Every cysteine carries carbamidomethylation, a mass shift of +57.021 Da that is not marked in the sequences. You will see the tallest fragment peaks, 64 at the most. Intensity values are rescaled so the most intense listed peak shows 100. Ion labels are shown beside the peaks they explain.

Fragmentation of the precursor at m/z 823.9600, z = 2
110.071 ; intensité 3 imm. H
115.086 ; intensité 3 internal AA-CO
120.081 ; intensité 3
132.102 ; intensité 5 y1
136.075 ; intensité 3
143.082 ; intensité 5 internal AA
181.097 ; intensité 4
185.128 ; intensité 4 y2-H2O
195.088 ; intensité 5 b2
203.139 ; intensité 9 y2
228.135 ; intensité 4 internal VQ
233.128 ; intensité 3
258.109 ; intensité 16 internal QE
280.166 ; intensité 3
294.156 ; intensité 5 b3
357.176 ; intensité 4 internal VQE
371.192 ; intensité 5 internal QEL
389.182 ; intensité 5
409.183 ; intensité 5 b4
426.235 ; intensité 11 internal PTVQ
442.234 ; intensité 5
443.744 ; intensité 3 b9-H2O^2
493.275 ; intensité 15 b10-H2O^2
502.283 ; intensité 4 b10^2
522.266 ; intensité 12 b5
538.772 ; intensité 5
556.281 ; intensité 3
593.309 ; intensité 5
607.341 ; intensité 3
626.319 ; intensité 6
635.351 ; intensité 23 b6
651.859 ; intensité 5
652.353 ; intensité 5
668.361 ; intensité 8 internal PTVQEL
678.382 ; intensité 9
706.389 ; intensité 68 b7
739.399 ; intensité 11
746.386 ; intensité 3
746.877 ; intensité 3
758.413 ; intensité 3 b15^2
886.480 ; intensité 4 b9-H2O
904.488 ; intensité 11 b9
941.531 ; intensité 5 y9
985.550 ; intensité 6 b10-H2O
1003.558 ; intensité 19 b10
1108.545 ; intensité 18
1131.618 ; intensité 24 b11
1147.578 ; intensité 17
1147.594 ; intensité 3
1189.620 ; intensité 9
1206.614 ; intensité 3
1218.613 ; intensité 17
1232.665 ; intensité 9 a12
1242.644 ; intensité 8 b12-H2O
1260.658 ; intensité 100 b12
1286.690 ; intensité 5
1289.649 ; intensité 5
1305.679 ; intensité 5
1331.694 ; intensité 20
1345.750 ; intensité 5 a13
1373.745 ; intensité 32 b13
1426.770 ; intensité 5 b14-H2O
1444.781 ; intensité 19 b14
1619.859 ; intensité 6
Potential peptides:
#1 GHVDILAPTVQELAAL [secure]
Error: +0.9 ppm
Bonds covered: 13 of 15
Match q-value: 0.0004
Protein match: ATP-dependent RNA helicase DDX1 (DDX1, Q92499)
Protein's organism: Homo sapiens
Observed mass: 1645.905 Da
Specificity: one end was not made by the enzyme
Order not fixed by the main ion series: G1-H2, P8-T9

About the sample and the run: Sampled organism(s): Homo sapiens. The study asks how the ubiquitin ligase adaptor SPOP modifies ZMYND8 in clear cell renal cell carcinoma and drives mTOR inhibitor resistance. For this dataset, tagged ZMYND8 was co-expressed with ubiquitin and SPOP in 293T cells and immunopurified (anti-HA or anti-Flag) to map ubiquitination sites. Sample conditions: strain: HEK293T; material: cell lysate immunoprecipitate; genotype: overexpression of tagged ZMYND8, ubiquitin and SPOP. The digest was prepared with trypsin. Instrument for these spectra: LTQ Orbitrap Elite. Fragment peaks have been charge-reduced to 1+ wherever their charge could be determined.